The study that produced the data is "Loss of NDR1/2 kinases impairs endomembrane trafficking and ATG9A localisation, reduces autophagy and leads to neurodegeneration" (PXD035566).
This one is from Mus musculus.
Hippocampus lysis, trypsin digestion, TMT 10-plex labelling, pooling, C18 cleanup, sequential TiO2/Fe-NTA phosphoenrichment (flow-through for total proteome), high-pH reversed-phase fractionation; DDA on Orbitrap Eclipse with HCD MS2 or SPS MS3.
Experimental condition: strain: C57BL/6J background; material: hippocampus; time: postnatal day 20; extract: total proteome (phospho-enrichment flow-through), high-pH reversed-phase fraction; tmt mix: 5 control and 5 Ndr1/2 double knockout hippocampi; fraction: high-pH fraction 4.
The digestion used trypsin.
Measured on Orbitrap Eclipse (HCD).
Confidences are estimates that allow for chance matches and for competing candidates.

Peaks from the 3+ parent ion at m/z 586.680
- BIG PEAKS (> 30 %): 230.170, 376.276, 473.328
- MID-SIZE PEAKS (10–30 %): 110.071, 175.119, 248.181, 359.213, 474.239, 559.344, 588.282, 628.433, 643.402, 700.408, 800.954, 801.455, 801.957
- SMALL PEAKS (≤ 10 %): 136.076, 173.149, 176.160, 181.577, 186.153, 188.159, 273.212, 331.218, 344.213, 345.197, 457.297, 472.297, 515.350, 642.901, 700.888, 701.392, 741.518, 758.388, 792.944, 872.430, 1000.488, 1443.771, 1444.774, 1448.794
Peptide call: (+229.16)-EDNIGNQLLRK(+229.16)
Probability correct: 99%
Formula: C70[13C]8H134N20[15N]2O23
Calculated monoisotopic mass: 1757.0201 Da
Bonds covered: 7 of 10
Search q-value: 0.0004
Protein match: NF-kappa-B-repressing factor (Nkrf, Q8BY02)
Location: 551-561
Taxon: Mus musculus
Precursor neutral mass: 1757.018 Da
Peaks accounted for: 376.276 is y1, 642.901 is y9 2+, 700.408 is y10 2+, 359.213 is b1, 474.239 is b2, 588.282 is b3, 758.388 is b5, 872.430 is b6, 1000.488 is b7, 515.350 is y2-NH3, 628.433 is y3-NH3, 741.518 is y4-NH3, 331.218 is a1, 230.170 is tag ion